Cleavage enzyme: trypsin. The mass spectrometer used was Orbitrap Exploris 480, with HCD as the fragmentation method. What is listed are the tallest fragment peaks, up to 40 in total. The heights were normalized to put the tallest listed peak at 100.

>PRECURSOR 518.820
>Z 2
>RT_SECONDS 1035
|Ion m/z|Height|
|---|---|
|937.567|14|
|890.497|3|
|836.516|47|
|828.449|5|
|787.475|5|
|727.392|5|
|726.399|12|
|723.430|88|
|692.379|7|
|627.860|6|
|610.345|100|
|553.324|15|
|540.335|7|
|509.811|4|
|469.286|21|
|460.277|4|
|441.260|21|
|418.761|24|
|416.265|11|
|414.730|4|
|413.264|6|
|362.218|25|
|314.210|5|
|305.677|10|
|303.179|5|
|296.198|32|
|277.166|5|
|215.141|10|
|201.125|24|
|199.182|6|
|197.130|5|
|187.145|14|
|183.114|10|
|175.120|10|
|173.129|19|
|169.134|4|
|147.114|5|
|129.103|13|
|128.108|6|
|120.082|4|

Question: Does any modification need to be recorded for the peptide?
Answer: Modifications to report: none.

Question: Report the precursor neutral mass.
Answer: Take the m/z, subtract 1.00728, multiply what remains by 2, and you get 1035.625 Da.

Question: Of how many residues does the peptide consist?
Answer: Length: 9 residues.

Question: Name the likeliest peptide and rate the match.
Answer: VTILGHLQR (99%)

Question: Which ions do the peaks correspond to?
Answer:
ion	m/z
y1	175.120
y2	303.179
y3	416.265
y4	553.324
y4++	277.166
y5	610.345
y5++	305.677
y6	723.430
y6++	362.218
y7	836.516
y7++	418.761
y8	937.567
y8++	469.286
b2	201.125
b3	314.210
y8-H2O++	460.277
b2-H2O	183.114
b3-H2O	296.198
a2	173.129
p-H2O++	509.811
internal TI-CO	187.145
internal TI-H2O	197.130
internal TI	215.141

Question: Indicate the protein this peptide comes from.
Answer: ATP-dependent 6-phosphofructokinase (pfkA, A0A8S0Y2V6), residues 248 to 256.

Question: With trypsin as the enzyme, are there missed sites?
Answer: No missed cleavages.